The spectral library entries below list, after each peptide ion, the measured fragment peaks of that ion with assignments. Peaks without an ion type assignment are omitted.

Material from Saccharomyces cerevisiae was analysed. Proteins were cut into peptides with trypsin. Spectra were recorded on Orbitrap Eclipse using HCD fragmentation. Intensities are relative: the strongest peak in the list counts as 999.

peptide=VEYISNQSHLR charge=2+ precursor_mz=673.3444
841.426 [999] y7
229.117 [434] b2
954.509 [420] y8
1117.572 [413] y9
392.181 [351] b3
201.123 [268] a2
559.292 [251] y9++
754.390 [220] y6
512.290 [139] y4
175.118 [106] y1
623.807 [95] y10++
ID confidence: 0.99

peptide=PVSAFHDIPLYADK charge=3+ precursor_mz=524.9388
706.375 [999] y6
169.133 [818] a2
377.679 [803] b7++
689.347 [450] y6-NH3
688.845 [397] y12++
934.487 [306] y8
536.276 [294] y9++
496.239 [282] y4
333.176 [245] y3
738.879 [236] y13++ M+1
197.127 [201] b2
754.349 [186] b7
738.375 [172] y13++
320.164 [162] b6++
819.456 [152] y7
867.430 [144] b8
434.220 [131] b8++
353.690 [126] y6++
262.142 [121] y2
609.327 [117] y5
ID confidence: 0.99

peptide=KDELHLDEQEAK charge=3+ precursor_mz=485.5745
663.811 [999] y11++
719.321 [794] y6
480.233 [789] precursor-NH3+++ M+1
479.900 [581] precursor-NH3+++
832.401 [573] y7
218.149 [543] y2
476.723 [335] y8-NH3++
495.221 [283] int(DELH)
476.229 [272] y8-H2O++
623.319 [245] b5
606.290 [241] y10++
541.775 [224] y9++
ID confidence: 0.99

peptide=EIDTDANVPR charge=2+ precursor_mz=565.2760
887.419 [999] y8
215.138 [687] a2
671.345 [537] y6
272.171 [521] y2
556.316 [493] y5
772.392 [399] y7
197.128 [344] int(VP)
189.086 [222] int(DT-CO)
485.282 [222] y4
225.123 [161] b2-H2O
371.239 [136] y3
441.197 [100] b4-H2O
217.081 [100] int(DT)
340.149 [92] b3-H2O
869.405 [83] y8-H2O
243.133 [71] b2
175.118 [70] y1
255.144 [56] y2-NH3
435.209 [56] y8-H2O++
1000.502 [53] y9
840.368 [48] b8-H2O
556.226 [47] b5-H2O
332.108 [43] int(DTD)
ID confidence: 0.99

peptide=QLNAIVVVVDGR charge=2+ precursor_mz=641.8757
743.440 [999] y7
1041.600 [642] y10
644.372 [429] y6
410.203 [347] b4-NH3
339.167 [332] b3-NH3
856.524 [330] y8
214.154 [327] a2
633.374 [311] precursor-H2O++ M+1
632.872 [281] precursor-H2O++
545.304 [264] y5
232.139 [258] y2
927.563 [192] y9
242.149 [160] b2
409.219 [118] b4-H2O
ID confidence: 0.99